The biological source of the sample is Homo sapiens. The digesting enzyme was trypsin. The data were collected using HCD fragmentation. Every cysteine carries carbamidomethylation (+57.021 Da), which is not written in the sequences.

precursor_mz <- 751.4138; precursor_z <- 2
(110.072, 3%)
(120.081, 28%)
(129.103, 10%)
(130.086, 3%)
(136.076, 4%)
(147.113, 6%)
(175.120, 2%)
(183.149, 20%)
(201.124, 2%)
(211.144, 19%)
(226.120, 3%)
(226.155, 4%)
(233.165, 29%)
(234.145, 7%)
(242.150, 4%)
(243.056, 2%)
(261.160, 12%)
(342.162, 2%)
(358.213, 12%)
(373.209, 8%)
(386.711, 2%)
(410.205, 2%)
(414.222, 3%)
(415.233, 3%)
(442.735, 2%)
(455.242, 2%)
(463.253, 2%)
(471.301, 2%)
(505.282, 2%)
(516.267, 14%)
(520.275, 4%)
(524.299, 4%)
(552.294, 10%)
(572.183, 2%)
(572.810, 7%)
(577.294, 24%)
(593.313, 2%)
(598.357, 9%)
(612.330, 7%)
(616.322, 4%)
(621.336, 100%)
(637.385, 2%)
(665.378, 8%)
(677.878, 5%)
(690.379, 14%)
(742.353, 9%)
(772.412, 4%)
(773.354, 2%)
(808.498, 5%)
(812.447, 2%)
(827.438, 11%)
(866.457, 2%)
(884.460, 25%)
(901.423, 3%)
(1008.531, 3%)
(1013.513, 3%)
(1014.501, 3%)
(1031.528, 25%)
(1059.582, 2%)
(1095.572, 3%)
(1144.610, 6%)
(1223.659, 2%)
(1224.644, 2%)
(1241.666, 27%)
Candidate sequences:
1) FLPLFGHIGGTQSK, almost certain
Share of listed intensity explained: 83%; Backbone bonds with an ion: 12 of 13; Species: Homo sapiens; Order not fixed by the main ion series: T11-Q12
Fragment matches: 147.113 (y1); 234.145 (y2); 463.253 (y4); 520.275 (y5); 577.294 (y6); 690.379 (y7); 827.438 (y8); 414.222 (y8++); 884.460 (y9); 442.735 (y9++); 1031.528 (y10); 516.267 (y10++); 1144.610 (y11); 572.810 (y11++); 1241.666 (y12); 621.336 (y12++); 677.878 (y13++); 261.160 (b2); 358.213 (b3); 471.301 (b4); 812.447 (b7); 129.103 (y1-H2O); 130.086 (y1-NH3); 866.457 (y9-H2O); 1013.513 (y10-H2O); 1014.501 (y10-NH3); 1223.659 (y12-H2O); 1224.644 (y12-NH3); 612.330 (y12-H2O++); 233.165 (a2); 183.149 (internal LP-CO); 211.144 (internal LP); 415.233 (internal PLFG); 455.242 (internal LFGH); 552.294 (internal PLFGH); 665.378 (internal PLFGHI); 110.072 (imm H); 120.081 (imm F)